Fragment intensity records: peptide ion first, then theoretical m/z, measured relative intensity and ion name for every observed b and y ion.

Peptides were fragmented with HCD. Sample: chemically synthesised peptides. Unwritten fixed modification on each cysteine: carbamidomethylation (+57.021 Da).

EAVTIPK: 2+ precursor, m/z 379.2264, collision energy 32
147.113 (9) <y1>
201.087 (4) <b2>
244.166 (100) <y2>
279.186 (2) <y5++>
357.250 (10) <y3>
458.297 (15) <y4>
557.366 (6) <y5>

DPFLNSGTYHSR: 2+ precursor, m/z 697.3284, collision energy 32
175.119 (9) <y1>
213.087 (35) <b2>
262.151 (12) <y2>
360.155 (73) <b3>
399.210 (11) <y3>
404.191 (1) <y7++>
461.212 (4) <y8++>
473.239 (13) <b4>
517.754 (5) <y9++>
562.273 (9) <y4>
587.282 (5) <b5>
591.289 (5) <y10++>
639.815 (16) <y11++>
663.321 (6) <y5>
720.342 (25) <y6>
807.374 (40) <y7>
921.417 (100) <y8>
1034.501 (42) <y9>
1181.570 (14) <y10>

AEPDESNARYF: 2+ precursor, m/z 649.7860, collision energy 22
201.087 (5) <b2>
549.746 (100) <y9++>
757.363 (2) <y6>
886.405 (2) <y7>
1001.432 (1) <y8>
1098.485 (10) <y9>

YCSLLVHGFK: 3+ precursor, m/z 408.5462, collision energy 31
147.113 (28) <y1>
244.634 (20) <y4++>
294.181 (11) <y2>
324.101 (19) <b2>
350.711 (16) <y6++>
351.203 (67) <y3>
407.253 (17) <y7++>
411.133 (9) <b3>
450.769 (17) <y8++>
488.262 (92) <y4>
524.217 (3) <b4>
530.784 (17) <y9++>
587.330 (77) <y5>
637.301 (1) <b5>
700.414 (100) <y6>
813.498 (35) <y7>
900.530 (16) <y8>

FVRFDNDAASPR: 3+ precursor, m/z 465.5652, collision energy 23
175.119 (3) <y1>
180.106 (3) <y3++>
215.624 (4) <y4++>
247.144 (6) <b2>
251.143 (5) <y5++>
272.172 (13) <y2>
308.656 (2) <y6++>
333.174 (2) <b5++>
359.204 (52) <y3>
390.195 (6) <b6++>
403.245 (3) <b3>
430.241 (100) <y4>
447.709 (66) <b7++>
483.227 (14) <b8++>
501.278 (22) <y5>
518.746 (2) <b9++>
574.776 (10) <y10++>
616.305 (5) <y6>
624.310 (3) <y11++>
665.341 (3) <b5>
779.383 (3) <b6>
894.410 (12) <b7>
965.448 (3) <b8>

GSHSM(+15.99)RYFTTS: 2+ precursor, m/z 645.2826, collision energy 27
106.050 (2) <y1>
207.098 (42) <y2>
282.120 (36) <b3>
308.145 (15) <y3>
369.152 (13) <b4>
418.179 (13) <b7++>
455.214 (5) <y4>
461.210 (2) <y7++>
491.714 (52) <b8++>
542.237 (96) <b9++>
573.256 (100) <y9++>
592.761 (60) <b10++>
616.772 (10) <y10++>
618.277 (10) <y5>
672.288 (6) <b6>
774.378 (13) <y6>
835.352 (18) <b7>
921.413 (15) <y7>
982.420 (35) <b8>
1008.445 (63) <y8>
1083.468 (19) <b9>

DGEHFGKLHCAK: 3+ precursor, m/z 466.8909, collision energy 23
147.113 (8) <y1>
173.056 (11) <b2>
258.123 (18) <y4++>
302.098 (11) <b3>
314.665 (34) <y5++>
378.181 (13) <y3>
386.175 (11) <b7++>
407.224 (26) <y7++>
439.157 (21) <b4>
442.717 (21) <b8++>
480.758 (53) <y8++>
511.246 (16) <b9++>
515.240 (37) <y4>
549.287 (100) <y9++>
586.226 (11) <b5>
613.809 (21) <y10++>
626.780 (32) <b11++>
628.324 (18) <y5>
642.319 (11) <y11++>
643.247 (8) <b6>
771.342 (16) <b7>

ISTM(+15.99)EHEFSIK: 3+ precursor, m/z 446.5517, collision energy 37
147.113 (100) <y1>
201.123 (16) <b2>
260.197 (25) <y2>
347.229 (22) <y3>
380.703 (20) <y6++>
445.224 (4) <y7++>
494.297 (32) <y4>
518.742 (9) <y8++>
569.266 (3) <y9++>
596.271 (9) <b10++>
612.782 (3) <y10++>
623.340 (31) <y5>
715.308 (3) <b6>
760.399 (32) <y6>
889.441 (22) <y7>
1036.477 (5) <y8>

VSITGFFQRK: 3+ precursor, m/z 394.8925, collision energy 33
147.113 (3) <y1>
187.108 (9) <b2>
289.674 (8) <y4++>
303.214 (6) <y2>
363.208 (13) <y5++>
391.719 (19) <y6++>
431.272 (17) <y3>
442.243 (40) <y7++>
498.785 (3) <y8++>
542.301 (4) <y9++>
578.341 (50) <y4>
725.409 (22) <y5>
782.431 (68) <y6>
883.478 (100) <y7>

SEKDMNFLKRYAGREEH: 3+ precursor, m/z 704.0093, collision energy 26
156.077 (36) <y1>
217.082 (18) <b2>
460.204 (9) <b4>
698.322 (64) <y6>
703.370 (73) <y11++>
760.392 (18) <y12++>
825.912 (36) <y13++>
883.426 (100) <y14++>
947.473 (55) <y15++>

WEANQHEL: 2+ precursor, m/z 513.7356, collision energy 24
132.102 (5) <y1>
261.145 (3) <y2>
316.129 (47) <b2>
387.166 (6) <b3>
398.203 (11) <y3>
448.188 (12) <b7++>
640.305 (18) <y5>
711.342 (100) <y6>
766.327 (4) <b6>
840.385 (32) <y7>

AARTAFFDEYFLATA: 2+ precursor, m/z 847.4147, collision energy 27
191.103 (79) <y2>
262.140 (22) <y3>
299.183 (6) <b3>
375.224 (7) <y4>
400.230 (3) <b4>
471.267 (10) <b5>
505.241 (27) <b9++>
522.292 (4) <y5>
586.772 (79) <b10++>
618.336 (15) <b6>
660.306 (69) <b11++>
716.848 (24) <b12++>
752.367 (8) <b13++>
765.404 (15) <b7>
802.891 (12) <b14++>
880.431 (23) <b8>
1009.474 (62) <b9>
1172.537 (92) <b10>
1319.605 (100) <b11>
1432.690 (44) <b12>
1503.727 (32) <b13>

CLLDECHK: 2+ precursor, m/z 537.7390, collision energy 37
147.113 (14) <y1>
274.122 (50) <b2>
284.172 (57) <y2>
344.640 (2) <y5++>
387.206 (9) <b3>
401.182 (4) <y6++>
444.202 (32) <y3>
573.245 (35) <y4>
688.272 (60) <y5>
801.356 (100) <y6>
914.440 (12) <y7>

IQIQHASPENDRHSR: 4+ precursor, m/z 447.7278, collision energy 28
175.119 (5) <y1>
242.150 (31) <b2>
278.159 (13) <y4++>
310.679 (5) <b5++>
337.497 (3) <y8+++>
392.694 (10) <y6++>
399.210 (5) <y3>
435.873 (69) <y11+++>
478.559 (8) <y12+++>
505.742 (36) <y8++>
516.254 (62) <y13+++>
549.258 (64) <y9++>
555.311 (5) <y4>
558.940 (44) <y14+++>
584.776 (92) <y10++>
653.306 (100) <y11++>
717.335 (31) <y12++>